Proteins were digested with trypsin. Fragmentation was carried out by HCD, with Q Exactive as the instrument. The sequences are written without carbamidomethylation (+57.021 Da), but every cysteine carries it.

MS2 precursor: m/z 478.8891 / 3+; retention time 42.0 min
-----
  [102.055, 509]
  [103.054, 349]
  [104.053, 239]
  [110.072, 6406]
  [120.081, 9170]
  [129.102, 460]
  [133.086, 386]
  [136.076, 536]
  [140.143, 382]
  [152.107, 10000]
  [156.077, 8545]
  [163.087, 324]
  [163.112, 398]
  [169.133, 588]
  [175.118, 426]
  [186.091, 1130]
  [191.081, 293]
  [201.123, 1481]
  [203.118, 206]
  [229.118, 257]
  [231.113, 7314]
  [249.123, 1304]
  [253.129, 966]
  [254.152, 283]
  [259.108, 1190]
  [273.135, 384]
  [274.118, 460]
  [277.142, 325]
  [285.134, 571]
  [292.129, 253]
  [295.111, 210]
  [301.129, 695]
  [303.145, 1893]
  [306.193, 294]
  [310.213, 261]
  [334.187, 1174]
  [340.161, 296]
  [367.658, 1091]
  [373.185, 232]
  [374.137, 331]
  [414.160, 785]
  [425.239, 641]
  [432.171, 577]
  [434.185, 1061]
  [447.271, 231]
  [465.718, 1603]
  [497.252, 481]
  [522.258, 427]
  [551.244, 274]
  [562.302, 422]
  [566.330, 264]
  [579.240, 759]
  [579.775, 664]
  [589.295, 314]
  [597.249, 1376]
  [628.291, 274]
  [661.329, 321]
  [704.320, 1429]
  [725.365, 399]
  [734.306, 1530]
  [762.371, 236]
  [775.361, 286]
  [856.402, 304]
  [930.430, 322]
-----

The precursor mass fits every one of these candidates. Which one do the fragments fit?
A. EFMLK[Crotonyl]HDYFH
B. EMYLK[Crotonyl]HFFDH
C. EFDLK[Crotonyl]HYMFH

Candidate C: EFDLK[Crotonyl]HYMFH.

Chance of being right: 90%
Interpreted peaks: 120.081 imm F; 156.077 y1; 110.072 imm H; 303.145 y2; 465.718 y6^2+; 734.306 y5; 201.123 int. DL-28; 597.249 y4; 249.123 a2; 259.108 b2-18; 334.187 int. K[Crotonyl]H; 367.658 y5^2+; 434.185 y3; 579.240 y4-18; 301.129 int. HY; 579.775 y8^2+; 425.239 int. DLK[Crotonyl]; 432.171 int. HYM; 285.134 y2-18; 136.076 imm Y; 102.055 a1; 497.252 int. K[Crotonyl]HY; 522.258 y7^2+; 562.302 int. DLK[Crotonyl]H; 273.135 int. HY-28; 374.137 b3-18; 930.430 y6; 306.193 int. K[Crotonyl]H-28; 628.291 int. K[Crotonyl]HYM; 310.213 int. LK[Crotonyl]; 229.118 int. DL; 104.053 imm M; 447.271 int. LK[Crotonyl]H; 295.111 int. YM